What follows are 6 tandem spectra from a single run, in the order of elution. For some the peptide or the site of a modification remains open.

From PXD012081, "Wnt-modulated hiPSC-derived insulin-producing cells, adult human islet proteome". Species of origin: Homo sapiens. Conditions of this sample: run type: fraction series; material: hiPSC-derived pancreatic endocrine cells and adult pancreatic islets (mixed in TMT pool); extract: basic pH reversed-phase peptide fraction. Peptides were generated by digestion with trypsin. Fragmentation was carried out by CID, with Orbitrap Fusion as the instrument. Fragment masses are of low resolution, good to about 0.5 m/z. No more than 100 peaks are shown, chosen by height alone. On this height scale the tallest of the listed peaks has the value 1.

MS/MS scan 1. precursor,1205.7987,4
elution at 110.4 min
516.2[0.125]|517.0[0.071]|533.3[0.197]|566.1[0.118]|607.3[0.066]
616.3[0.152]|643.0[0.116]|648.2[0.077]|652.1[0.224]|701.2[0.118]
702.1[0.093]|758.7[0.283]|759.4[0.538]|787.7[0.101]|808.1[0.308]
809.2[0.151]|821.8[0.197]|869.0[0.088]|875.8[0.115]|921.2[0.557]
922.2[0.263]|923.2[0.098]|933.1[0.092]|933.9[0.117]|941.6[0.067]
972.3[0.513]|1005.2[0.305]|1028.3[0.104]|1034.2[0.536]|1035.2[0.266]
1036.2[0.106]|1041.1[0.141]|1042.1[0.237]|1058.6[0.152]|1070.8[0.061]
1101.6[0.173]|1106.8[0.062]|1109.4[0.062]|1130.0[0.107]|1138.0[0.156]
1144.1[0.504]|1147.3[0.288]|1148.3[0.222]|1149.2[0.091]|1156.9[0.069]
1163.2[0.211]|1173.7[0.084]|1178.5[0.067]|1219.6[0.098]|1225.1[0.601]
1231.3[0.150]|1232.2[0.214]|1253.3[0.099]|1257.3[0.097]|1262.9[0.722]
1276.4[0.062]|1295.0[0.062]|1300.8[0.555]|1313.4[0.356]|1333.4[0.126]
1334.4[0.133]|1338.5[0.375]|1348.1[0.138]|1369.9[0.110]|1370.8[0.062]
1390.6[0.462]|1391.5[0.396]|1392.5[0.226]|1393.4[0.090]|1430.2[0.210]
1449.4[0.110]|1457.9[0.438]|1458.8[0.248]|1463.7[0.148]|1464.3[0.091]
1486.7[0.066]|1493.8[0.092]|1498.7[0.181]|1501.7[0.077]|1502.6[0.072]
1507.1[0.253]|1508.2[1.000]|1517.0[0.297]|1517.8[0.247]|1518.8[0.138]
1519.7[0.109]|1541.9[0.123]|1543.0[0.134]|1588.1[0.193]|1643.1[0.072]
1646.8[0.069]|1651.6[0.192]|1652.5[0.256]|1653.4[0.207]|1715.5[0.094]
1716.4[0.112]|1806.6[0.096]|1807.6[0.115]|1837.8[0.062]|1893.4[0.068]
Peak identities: 533.3: y(4), 648.2: y(5), 808.1: y(6), 921.2: y(7), 1034.2: y(8), 1147.3: y(9), 1276.4: y(10), 1333.4: y(11), 1390.6: y(12), 1646.8: y(14), 1806.6: y(15), 1300.8: y(21)^2, 1369.9: y(22)^2, 1541.9: y(25)^2, 1652.5: y(27)^2, 701.2: b(9)^2, 758.7: b(10)^2, 869.0: b(12)^2, 1313.4: b(19)^2, 875.8: b(19)^3, 1457.9: b(21)^2, 972.3: b(21)^3, 1507.1: b(22)^2, 1005.2: b(22)^3, 1058.6: b(23)^3, 1715.5: b(25)^2, 1144.1: b(25)^3, 1225.1: b(28)^3, 1893.4: b(29)^2, 1501.7: y(13)-NH3, 1643.1: y(27)-H2O^2, 1837.8: a(13), 616.3: b(7)^2 or a(2), 809.2: y(6) isotope, 922.2: y(7) isotope, 1035.2: y(8) isotope, 1148.3: y(9) isotope, 1334.4: y(11) isotope, 1391.5: y(12) isotope, 1502.6: y(13)-NH3 isotope, 1807.6: y(15) isotope
What it could be:
- [TMT6plex]-K[TMT6plex]GEEEVTAVDGYETDHQDYC[Carbamidomethyl]EVC[Carbamidomethyl]QQGGEIILC[Carbamidomethyl]DTC[Carbamidomethyl]PR via the M+1 peak (0.85)
Modified residues: a TMT 6/10/11-plex tag on the N-terminus, a TMT 6/10/11-plex tag on K1, carbamidomethylation on C20, carbamidomethylation on C23, carbamidomethylation on C32 and carbamidomethylation on C35; Bond coverage: 18 of 36; Protein's organism: Homo sapiens

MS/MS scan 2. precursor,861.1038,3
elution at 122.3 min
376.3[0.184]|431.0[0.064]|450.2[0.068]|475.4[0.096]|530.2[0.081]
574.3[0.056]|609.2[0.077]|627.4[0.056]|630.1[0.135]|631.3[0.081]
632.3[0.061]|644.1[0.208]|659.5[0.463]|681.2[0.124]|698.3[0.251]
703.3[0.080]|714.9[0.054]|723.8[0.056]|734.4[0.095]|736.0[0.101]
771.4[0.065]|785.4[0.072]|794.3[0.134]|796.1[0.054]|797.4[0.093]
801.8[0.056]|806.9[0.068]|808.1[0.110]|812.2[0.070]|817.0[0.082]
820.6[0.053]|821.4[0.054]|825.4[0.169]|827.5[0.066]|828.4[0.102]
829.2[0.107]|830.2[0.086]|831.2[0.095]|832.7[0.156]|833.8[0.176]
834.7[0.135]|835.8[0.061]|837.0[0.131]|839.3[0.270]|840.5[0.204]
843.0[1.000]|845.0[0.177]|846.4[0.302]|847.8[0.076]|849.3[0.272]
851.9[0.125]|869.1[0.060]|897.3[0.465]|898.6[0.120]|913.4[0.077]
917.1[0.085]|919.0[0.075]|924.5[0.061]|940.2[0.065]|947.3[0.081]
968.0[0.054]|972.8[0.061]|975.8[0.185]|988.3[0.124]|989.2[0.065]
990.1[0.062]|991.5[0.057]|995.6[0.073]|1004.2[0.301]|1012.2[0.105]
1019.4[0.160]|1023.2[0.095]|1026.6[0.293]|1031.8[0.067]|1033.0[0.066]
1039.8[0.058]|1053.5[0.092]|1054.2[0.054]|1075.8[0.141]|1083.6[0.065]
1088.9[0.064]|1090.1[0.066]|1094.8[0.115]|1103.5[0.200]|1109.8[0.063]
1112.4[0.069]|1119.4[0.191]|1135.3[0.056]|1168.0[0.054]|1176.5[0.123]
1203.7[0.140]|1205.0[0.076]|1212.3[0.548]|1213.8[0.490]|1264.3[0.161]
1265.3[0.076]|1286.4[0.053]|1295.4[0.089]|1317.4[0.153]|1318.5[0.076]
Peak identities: 376.3: y(1), 475.4: y(2), 574.3: y(3), 734.4: y(4), 897.3: y(5), 723.8: y(10)^2, 797.4: y(11)^2, 919.0: y(14)^2, 1026.6: y(17)^2, 1119.4: y(19)^2, 530.2: b(3), 846.4: b(7), 644.1: b(11)^2, 736.0: b(13)^2, 785.4: b(14)^2, 843.0: b(15)^2, 924.5: b(16)^2, 1004.2: b(17)^2, 1103.5: b(19)^2, 828.4: b(7)-H2O
What it could be:
- [TMT6plex]-NSVTGGTAAFEPSVDYC[Carbamidomethyl]VVK[TMT6plex] plus a sodium ion in place of a proton (+21.982 Da), site not determined (0.90)
Protein's organism: Homo sapiens

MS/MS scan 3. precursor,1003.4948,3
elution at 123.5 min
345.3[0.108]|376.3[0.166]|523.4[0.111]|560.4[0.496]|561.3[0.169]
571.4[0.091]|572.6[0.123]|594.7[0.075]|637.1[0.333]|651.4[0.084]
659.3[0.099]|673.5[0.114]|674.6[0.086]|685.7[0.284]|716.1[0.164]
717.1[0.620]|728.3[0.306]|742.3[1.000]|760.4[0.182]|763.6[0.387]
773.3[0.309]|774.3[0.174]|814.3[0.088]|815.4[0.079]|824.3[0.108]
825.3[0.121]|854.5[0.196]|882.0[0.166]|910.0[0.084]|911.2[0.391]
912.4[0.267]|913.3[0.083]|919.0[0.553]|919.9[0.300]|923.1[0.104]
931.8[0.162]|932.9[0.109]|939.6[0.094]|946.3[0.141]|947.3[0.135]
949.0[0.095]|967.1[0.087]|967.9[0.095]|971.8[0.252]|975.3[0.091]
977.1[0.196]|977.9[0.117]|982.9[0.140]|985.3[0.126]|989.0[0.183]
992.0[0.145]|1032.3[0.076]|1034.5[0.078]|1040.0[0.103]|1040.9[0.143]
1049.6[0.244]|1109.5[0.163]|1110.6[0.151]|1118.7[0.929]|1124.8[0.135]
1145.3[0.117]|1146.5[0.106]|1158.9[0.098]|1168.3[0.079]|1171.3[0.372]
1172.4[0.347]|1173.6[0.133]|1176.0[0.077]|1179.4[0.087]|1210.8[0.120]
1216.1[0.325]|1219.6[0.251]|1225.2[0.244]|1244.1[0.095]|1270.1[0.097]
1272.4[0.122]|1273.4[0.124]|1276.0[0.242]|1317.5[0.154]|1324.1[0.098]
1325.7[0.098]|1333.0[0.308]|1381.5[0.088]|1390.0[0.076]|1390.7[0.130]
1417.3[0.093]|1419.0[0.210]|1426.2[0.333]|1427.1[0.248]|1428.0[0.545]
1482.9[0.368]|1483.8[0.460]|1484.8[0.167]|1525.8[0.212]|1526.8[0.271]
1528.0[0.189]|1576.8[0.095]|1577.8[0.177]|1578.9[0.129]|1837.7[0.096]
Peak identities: 376.3: y(1), 523.4: y(2), 651.4: y(3), 814.3: y(4), 1576.8: y(11), 911.2: y(13)^2, 989.0: y(14)^2, 1118.7: y(17)^2, 1176.0: y(18)^2, 1219.6: y(19)^2, 1276.0: y(20)^2, 1333.0: y(21)^2, 345.3: b(1), 571.4: b(3), 773.3: b(5), 975.3: b(7), 1032.3: b(8), 594.7: b(9)^2, 659.3: b(10)^2, 717.1: b(11)^2, 760.4: b(12)^2, 825.3: b(13)^2, 882.0: b(14)^2, 1049.6: b(17)^2, 1244.1: b(20)^2, 1317.5: b(21)^2 or b(10), 774.3: b(5) isotope
What it could be:
- [TMT6plex]-DILSDN[Deamidated]SGREDSENTFSPYQFK[TMT6plex] (0.85)
Modified residues: a TMT 6/10/11-plex tag on the N-terminus, deamidation on N6 and a TMT 6/10/11-plex tag on K22; Bond coverage: 18 of 21; Protein's organism: Homo sapiens

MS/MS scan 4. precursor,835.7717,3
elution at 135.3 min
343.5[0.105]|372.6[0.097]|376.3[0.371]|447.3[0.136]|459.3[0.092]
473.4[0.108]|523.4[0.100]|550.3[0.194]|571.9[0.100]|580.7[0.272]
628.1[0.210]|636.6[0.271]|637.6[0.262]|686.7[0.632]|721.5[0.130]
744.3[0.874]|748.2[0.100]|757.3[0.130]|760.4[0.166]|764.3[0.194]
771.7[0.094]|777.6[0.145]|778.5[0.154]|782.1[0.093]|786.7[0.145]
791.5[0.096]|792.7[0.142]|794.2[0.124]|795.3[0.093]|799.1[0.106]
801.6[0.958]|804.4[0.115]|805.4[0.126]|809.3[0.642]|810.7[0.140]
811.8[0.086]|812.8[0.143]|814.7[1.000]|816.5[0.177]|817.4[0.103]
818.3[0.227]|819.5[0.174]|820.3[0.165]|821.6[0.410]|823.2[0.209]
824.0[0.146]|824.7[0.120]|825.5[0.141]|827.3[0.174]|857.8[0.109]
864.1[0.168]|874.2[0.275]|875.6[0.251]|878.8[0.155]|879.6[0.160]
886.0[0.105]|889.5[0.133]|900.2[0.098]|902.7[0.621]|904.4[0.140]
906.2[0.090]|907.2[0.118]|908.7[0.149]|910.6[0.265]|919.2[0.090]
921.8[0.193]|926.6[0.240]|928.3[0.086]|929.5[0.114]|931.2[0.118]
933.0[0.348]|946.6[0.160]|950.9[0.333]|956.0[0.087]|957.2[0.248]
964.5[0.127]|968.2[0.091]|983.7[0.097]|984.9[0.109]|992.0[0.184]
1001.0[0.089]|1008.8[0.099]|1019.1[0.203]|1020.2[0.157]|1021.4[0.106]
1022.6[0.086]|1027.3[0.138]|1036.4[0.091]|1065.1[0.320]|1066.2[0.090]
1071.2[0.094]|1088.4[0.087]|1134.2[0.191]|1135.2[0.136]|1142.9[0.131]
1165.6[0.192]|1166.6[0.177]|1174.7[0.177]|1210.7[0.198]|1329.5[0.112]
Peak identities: 376.3: y(1), 523.4: y(2), 757.3: y(4), 904.4: y(5), 782.1: y(11)^2, 825.5: y(12)^2, 686.7: b(10)^2, 744.3: b(11)^2, 801.6: b(12)^2, 910.6: b(14)^2, 992.0: b(15)^2, 1065.1: b(16)^2
What it could be:
- [TMT6plex]-RLEDLSESIVN[Deamidated]DFAYM[Oxidation]K[TMT6plex] (0.80)
- [TMT6plex]-R[Deamidated]LEDLSESIVNDFAYM[Oxidation]K[TMT6plex] (0.10)
Protein's organism: Homo sapiens

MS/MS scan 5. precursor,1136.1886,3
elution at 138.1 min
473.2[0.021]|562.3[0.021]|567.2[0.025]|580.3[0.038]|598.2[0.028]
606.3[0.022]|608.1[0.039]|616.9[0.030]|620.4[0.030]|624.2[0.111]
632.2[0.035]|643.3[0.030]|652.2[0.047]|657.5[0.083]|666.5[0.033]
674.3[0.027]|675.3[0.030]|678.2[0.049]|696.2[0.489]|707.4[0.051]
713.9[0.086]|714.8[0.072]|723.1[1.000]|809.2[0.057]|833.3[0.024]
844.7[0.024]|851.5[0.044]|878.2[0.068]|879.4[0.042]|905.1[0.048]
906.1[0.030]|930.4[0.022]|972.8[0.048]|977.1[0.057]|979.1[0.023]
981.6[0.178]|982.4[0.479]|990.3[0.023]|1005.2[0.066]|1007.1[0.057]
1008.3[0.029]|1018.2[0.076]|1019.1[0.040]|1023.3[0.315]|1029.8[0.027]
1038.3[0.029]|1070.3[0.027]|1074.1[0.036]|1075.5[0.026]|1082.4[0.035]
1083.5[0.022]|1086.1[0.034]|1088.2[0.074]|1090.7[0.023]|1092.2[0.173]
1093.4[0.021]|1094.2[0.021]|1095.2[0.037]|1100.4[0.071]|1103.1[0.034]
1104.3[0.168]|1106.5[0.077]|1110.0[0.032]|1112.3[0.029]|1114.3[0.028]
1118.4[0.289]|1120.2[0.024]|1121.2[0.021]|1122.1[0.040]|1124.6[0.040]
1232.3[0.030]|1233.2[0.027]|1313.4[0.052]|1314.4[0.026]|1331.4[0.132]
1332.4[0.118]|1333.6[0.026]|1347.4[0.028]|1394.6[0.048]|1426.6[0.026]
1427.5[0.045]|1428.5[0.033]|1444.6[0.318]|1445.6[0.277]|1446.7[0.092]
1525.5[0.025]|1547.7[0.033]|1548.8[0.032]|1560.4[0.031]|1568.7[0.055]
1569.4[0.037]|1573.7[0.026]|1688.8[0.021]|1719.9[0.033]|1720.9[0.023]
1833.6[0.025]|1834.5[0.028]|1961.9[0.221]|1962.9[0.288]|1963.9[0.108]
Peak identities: 878.2: y(8), 1347.4: y(12), 1444.6: y(13), 723.1: y(13)^2, 930.4: y(17)^2, 1038.3: y(19)^2, 643.3: b(4), 905.1: b(6), 1018.2: b(7), 1331.4: b(10), 1547.7: b(12), 1833.6: b(15), 982.4: b(16)^2, 1104.3: y(10)-H2O, 1114.3: b(8)-NH3, 879.4: y(8) isotope, 906.1: b(6) isotope, 1019.1: b(7) isotope, 1332.4: b(10) isotope, 1445.6: y(13) isotope, 1548.8: b(12) isotope, 1834.5: b(15) isotope
What it could be:
- [TMT6plex]-D[Dehydrated]NSDFDLLTVSETANEPPQDEGNSFNSPR (0.25)
- [TMT6plex]-DNSD[Dehydrated]FDLLTVSETANEPPQDEGNSFNSPR (0.25)
- [TMT6plex]-DNSDFD[Dehydrated]LLTVSETANEPPQDEGNSFNSPR (0.20)
- [TMT6plex]-DNS[Dehydrated]DFDLLTVSETANEPPQDEGNSFNSPR (0.15)
Protein's organism: Homo sapiens

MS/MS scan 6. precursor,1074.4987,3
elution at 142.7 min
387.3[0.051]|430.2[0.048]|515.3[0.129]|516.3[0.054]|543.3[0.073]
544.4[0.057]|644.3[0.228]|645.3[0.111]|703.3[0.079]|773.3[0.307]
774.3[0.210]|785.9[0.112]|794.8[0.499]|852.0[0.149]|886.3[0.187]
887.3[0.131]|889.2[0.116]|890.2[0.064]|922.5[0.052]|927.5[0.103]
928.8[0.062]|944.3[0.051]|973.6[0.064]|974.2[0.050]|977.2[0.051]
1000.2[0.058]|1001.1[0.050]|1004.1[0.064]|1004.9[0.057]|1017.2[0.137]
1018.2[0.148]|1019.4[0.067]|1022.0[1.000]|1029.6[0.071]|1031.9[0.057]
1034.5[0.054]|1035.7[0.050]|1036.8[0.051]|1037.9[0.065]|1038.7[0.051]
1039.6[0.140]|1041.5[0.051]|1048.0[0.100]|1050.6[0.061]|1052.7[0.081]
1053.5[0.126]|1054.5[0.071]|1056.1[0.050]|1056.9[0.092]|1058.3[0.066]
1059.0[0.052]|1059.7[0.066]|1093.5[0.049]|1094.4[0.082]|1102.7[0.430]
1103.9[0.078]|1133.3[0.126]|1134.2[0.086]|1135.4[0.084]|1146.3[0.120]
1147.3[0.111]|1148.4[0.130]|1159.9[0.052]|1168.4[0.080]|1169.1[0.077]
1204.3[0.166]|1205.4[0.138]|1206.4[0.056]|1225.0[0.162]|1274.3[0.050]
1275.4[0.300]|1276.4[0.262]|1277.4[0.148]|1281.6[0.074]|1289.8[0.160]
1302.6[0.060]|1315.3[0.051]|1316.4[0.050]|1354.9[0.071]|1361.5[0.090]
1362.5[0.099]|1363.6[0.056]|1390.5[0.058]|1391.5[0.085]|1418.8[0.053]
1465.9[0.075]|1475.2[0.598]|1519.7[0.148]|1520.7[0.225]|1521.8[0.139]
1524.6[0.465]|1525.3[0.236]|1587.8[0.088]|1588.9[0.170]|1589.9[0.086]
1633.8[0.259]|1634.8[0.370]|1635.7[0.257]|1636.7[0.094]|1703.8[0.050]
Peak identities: 515.3: y(4), 644.3: y(5), 773.3: y(6), 886.3: y(7), 1017.2: y(8), 1146.3: y(9), 1361.5: y(11), 1587.8: y(13), 794.8: y(13)^2, 852.0: y(14)^2, 430.2: b(2), 543.3: b(3), 703.3: b(4), 889.2: b(6), 1133.3: b(8), 1204.3: b(9), 1275.4: b(10), 1390.5: b(11), 1519.7: b(12), 1634.8: b(13), 1102.7: b(18)^2, 1168.4: b(19)^2, 1225.0: b(20)^2, 1289.8: b(21)^2, 1524.6: b(25)^2, 1362.5: a(11), 516.3: y(4) isotope, 645.3: y(5) isotope, 887.3: y(7) isotope, 890.2: b(6) isotope, 1134.2: b(8) isotope, 1205.4: b(9) isotope, 1276.4: b(10) isotope, 1635.7: b(13) isotope
What it could be:
- [TMT6plex]-SLLC[Carbamidomethyl]GEDEAADEN[Deamidated]PESQEMLEEQLVR (0.60)
- [TMT6plex]-SLLC[Carbamidomethyl]GEDEAADENPESQ[Deamidated]EMLEEQLVR (0.25)
- [TMT6plex]-SLLC[Carbamidomethyl]GEDEAADENPESQEMLEEQLVR via the M+1 peak (0.10)
Protein's organism: Homo sapiens